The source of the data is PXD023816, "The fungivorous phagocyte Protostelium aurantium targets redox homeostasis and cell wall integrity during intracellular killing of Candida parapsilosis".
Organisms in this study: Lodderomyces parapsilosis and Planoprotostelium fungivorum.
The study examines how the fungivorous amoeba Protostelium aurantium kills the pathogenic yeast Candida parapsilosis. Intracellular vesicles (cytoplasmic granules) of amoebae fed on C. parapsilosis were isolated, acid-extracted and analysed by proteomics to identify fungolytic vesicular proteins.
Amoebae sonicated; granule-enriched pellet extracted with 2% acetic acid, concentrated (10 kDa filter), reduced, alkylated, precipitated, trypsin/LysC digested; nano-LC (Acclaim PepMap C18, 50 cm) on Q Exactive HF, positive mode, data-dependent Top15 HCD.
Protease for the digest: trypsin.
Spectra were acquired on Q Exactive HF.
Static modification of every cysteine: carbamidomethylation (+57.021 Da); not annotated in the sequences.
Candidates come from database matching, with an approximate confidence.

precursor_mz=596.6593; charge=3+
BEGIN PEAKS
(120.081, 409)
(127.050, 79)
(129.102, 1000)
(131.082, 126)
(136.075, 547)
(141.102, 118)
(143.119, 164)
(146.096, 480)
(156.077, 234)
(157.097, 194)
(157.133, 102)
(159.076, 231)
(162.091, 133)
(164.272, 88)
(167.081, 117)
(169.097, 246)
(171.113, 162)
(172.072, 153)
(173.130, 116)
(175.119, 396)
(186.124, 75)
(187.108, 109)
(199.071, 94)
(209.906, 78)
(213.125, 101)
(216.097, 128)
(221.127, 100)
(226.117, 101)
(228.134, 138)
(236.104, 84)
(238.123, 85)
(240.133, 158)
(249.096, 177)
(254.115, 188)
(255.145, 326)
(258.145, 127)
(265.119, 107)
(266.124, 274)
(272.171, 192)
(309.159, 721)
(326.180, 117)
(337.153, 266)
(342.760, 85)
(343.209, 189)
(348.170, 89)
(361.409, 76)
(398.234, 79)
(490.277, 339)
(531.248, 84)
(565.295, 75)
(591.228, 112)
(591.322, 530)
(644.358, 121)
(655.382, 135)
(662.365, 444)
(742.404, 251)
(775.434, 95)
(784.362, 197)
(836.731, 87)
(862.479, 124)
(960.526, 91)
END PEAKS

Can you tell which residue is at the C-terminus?
Arginine (R)

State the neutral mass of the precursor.
1786.956 Da, calculated as (m/z − 1.00728) × 3.

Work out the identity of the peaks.
175.119 (y1), 272.171 (y2), 343.209 (y3), 490.277 (y4), 591.322 (y5), 662.365 (y6), 775.434 (y7), 862.479 (y8), 655.382 (b7), 742.404 (b8), 255.145 (y2-NH3), 326.180 (y3-NH3), 644.358 (y6-H2O), 398.234 (b4-H2O), 240.133 (int(PAA)), 120.081 (immonium F)

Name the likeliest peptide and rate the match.
KSVTPAASPSSLATFAPR
Estimated probability: 99%

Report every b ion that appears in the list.
b7 and b8.

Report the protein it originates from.
Uncharacterized protein (PROFUN_00855, A0A2P6P050, Planoprotostelium fungivorum), residues 1754 to 1771.